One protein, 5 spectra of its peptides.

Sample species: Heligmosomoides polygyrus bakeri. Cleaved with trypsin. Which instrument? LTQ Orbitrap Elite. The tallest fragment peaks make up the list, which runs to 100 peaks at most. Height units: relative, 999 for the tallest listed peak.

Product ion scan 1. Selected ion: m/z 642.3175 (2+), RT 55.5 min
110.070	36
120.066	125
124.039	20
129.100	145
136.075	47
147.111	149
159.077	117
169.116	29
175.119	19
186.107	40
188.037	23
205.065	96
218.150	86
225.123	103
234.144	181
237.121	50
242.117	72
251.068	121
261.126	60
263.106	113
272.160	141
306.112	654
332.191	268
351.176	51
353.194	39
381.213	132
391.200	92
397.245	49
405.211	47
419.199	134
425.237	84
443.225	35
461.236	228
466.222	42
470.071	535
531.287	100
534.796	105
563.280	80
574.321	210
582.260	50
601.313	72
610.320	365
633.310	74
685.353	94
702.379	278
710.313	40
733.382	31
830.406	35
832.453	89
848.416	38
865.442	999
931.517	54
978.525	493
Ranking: {"TGM(+15.99)IYQIEGQK": "almost certain, 99%"}
Peak annotations: {"y1": 147.111, "y3": 332.191, "y4": 461.236, "y5": 574.321, "y6": 702.379, "y7": 865.442, "y8": 978.525, "y9++": 563.280, "b2": 159.077, "b3": 306.112, "b4": 419.199, "b5": 582.260, "b6": 710.313, "y4-H2O": 443.225, "y6-NH3": 685.353, "y7-NH3": 848.416, "y9-CH4SO++": 531.287, "a4": 391.200, "precursor-CH4SO++": 610.320, "precursor-H2O++": 633.310, "int GM(+15.99)": 205.065, "int M(+15.99)I": 261.126, "int IYQ": 405.211, "imm. Y": 136.075}

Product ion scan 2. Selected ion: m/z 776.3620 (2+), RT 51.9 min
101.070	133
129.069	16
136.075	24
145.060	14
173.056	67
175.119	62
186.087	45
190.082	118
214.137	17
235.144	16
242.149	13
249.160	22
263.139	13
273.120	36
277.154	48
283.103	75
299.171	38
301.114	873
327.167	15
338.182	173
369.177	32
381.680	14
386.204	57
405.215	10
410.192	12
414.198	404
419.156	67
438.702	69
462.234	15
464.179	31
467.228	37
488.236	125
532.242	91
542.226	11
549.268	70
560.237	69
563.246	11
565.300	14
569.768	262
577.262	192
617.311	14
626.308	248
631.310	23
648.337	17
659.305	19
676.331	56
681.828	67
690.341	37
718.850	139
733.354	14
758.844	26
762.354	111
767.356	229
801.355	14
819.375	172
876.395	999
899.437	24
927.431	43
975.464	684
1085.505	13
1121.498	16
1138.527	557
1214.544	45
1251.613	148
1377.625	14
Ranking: {"DGQLYVGGHGTEYR": "almost certain, 99%"}
Peak annotations: {"y1": 175.119, "y2": 338.182, "y3": 467.228, "y6": 762.354, "y7": 819.375, "y7++": 410.192, "y8": 876.395, "y8++": 438.702, "y9": 975.464, "y9++": 488.236, "y10": 1138.527, "y10++": 569.768, "y11": 1251.613, "y11++": 626.308, "y12++": 690.341, "y13++": 718.850, "b2": 173.056, "b3": 301.114, "b4": 414.198, "b5": 577.262, "b6": 676.331, "b7": 733.354, "b9": 927.431, "b11": 1085.505, "b12": 1214.544, "y10-NH3": 1121.498, "y12-NH3++": 681.828, "b3-H2O": 283.103, "b5-NH3": 560.237, "b6-NH3": 659.305, "a2": 145.060, "a3": 273.120, "a4": 386.204, "a5": 549.268, "a6": 648.337, "a9": 899.437, "precursor-H2O++": 767.356, "int GQ": 186.087, "int YV-CO": 235.144, "int QL": 242.149, "int LY-CO": 249.160, "int YV": 263.139, "int LY": 277.154, "int GQL": 299.171, "int QLY": 405.215, "int GQLY": 462.234, "imm. Q": 101.070, "imm. Y": 136.075}

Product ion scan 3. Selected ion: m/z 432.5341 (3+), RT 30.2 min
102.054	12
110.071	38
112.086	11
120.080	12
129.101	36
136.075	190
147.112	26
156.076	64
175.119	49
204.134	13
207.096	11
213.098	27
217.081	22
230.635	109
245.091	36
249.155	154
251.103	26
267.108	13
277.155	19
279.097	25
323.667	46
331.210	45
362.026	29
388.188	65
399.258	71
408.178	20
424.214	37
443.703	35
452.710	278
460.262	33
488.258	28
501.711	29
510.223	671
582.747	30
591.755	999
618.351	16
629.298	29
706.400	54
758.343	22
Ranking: {"IYDEEADERR": "almost certain, 99%"}
Peak annotations: {"y1": 175.119, "y3": 460.262, "y3++": 230.635, "y5++": 323.667, "y6++": 388.188, "y7++": 452.710, "y8++": 510.223, "y9++": 591.755, "b2": 277.155, "y5-NH3": 629.298, "y6-NH3": 758.343, "y7-H2O++": 443.703, "y8-NH3++": 501.711, "y9-H2O++": 582.747, "int YD-CO": 251.103, "int YD": 279.097, "imm. E": 102.054, "imm. R-NH3": 112.086, "imm. Y": 136.075}

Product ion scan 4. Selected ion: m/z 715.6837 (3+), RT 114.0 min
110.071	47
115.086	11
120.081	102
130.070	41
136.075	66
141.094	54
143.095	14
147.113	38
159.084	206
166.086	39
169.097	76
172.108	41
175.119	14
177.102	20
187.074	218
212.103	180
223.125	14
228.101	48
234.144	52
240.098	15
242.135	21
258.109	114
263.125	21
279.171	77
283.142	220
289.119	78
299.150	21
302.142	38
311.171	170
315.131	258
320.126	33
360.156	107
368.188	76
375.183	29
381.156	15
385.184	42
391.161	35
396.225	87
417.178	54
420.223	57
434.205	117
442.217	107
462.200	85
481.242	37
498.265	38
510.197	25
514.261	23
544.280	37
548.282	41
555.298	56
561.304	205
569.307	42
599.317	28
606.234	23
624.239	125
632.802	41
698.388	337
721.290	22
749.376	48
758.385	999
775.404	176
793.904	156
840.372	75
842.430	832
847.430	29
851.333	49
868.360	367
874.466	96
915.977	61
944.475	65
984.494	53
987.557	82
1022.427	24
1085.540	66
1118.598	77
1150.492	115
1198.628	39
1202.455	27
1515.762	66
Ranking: {"DAAGFPAPGYLTHEAVQWSK": "almost certain, 99%"}
Peak annotations: {"y1": 147.113, "y2": 234.144, "y3": 420.223, "y4": 548.282, "y7": 847.430, "y8": 984.494, "y9": 1085.540, "y10": 1198.628, "y13": 1515.762, "y13++": 758.385, "y14++": 793.904, "y15++": 842.430, "y17++": 944.475, "b2": 187.074, "b3": 258.109, "b4": 315.131, "b5": 462.200, "y13-H2O++": 749.376, "b3-H2O": 240.098, "a5": 434.205, "int PA": 169.097, "int LTHE": 481.242, "int PAPGYL": 599.317, "imm. H": 110.071, "imm. F": 120.081, "imm. Y": 136.075}

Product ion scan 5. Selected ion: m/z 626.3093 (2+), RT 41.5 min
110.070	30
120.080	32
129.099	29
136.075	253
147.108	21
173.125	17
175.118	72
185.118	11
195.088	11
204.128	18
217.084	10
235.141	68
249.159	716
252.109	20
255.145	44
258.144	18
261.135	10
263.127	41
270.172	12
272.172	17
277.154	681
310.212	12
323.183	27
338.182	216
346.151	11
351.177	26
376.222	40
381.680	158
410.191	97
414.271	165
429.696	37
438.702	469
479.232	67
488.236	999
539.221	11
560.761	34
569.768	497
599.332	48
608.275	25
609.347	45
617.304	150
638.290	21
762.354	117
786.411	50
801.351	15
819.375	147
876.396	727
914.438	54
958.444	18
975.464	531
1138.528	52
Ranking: {"LYVGGHGTEYR": "almost certain, 99%"}
Peak annotations: {"y1": 175.118, "y2": 338.182, "y6": 762.354, "y6++": 381.680, "y7": 819.375, "y7++": 410.191, "y8": 876.396, "y8++": 438.702, "y9": 975.464, "y9++": 488.236, "y10": 1138.528, "y10++": 569.768, "b2": 277.154, "b3": 376.222, "b9": 914.438, "y8-H2O++": 429.696, "y9-NH3": 958.444, "y9-H2O++": 479.232, "y10-H2O++": 560.761, "a2": 249.159, "precursor-H2O++": 617.304, "int GH": 195.088, "int GGH": 252.109, "int VGGH": 351.177, "imm. H": 110.070, "imm. Y": 136.075}

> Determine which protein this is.
Apyrase-3 (apy-3, G4WZX9).

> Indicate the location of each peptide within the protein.
TGMIYQIEGQK (122-132), DGQLYVGGHGTEYR (159-172), LYVGGHGTEYR (162-172), DAAGFPAPGYLTHEAVQWSK (209-228), IYDEEADERR (244-253).

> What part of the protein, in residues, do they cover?
16% (55 of 343 residues).